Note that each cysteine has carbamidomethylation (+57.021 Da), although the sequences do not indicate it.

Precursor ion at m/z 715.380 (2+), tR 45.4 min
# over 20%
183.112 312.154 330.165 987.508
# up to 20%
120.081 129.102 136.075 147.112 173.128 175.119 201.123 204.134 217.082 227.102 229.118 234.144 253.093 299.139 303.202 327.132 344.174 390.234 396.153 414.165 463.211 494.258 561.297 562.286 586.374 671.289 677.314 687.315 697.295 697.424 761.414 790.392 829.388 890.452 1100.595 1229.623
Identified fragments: y1 +R = 175.119, y5 = 561.297, y7 +SL = 761.414, y8 +E = 890.452, y9 +P = 987.508, y9^2+ = 494.258, y10 +L = 1100.595, b2 +LS = 201.123, b3 +E = 330.165, b2-18 = 183.112, b3-18 = 312.154, a2 = 173.128, internal-SE = 217.082, internal-PE = 227.102
Putative peptide: LSELPESLGELSR (prob. 99%)
Modified residues: none
Intensity explained: 58%
Bonds covered: 7 of 12
Residues whose order the peaks leave open: L1-S2, S7-L8, G9-S12

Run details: The peptides result from digestion with trypsin. Mass spectrometer: Q Exactive. Fragmentation method: HCD.